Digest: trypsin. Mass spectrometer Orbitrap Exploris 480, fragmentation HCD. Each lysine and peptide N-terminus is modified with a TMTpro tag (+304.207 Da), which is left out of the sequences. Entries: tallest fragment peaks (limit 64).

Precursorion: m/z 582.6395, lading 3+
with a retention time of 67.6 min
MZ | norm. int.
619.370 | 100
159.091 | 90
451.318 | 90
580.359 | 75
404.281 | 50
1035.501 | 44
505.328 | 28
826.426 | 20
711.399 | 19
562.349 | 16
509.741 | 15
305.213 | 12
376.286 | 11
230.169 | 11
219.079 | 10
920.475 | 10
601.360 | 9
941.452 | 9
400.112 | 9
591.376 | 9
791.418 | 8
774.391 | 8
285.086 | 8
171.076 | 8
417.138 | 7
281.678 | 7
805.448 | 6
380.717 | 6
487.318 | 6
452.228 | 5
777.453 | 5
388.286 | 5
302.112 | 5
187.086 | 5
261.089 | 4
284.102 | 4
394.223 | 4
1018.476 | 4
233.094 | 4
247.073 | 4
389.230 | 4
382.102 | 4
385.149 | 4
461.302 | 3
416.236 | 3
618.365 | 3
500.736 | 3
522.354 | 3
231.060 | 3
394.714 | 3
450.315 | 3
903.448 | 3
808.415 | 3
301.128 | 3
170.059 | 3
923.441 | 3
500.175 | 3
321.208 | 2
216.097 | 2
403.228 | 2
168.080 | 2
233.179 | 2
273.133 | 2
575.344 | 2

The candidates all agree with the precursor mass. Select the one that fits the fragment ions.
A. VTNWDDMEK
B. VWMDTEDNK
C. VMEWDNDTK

The answer is A, VTNWDDMEK.

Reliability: very high
Assignments: y1 +K (451.318), y2 +E (580.359), y3 +M (711.399), y4 +D (826.426), y5 +D (941.452), b1 +V (404.281), b2 +T (505.328), b3 +N (619.370), b4 +W (805.448), b5 +D (920.475), b6 +D (1035.501), y2-H2O (562.349), y2-H2O^2 (281.678), y4-H2O (808.415), y5-H2O (923.441), b2-H2O (487.318), b3-H2O (601.360), b5-NH3 (903.448), b6-NH3 (1018.476), a1 (376.286), a3 (591.376), a4 (777.453), TN internal (216.097), DM-CO internal (219.079), DD internal (231.060), ME-CO internal (233.094), DM internal (247.073), ME internal (261.089), NW-CO internal (273.133), NW internal (301.128), WD internal (302.112), WDD internal (417.138), imm W (159.091), intact tag (305.213)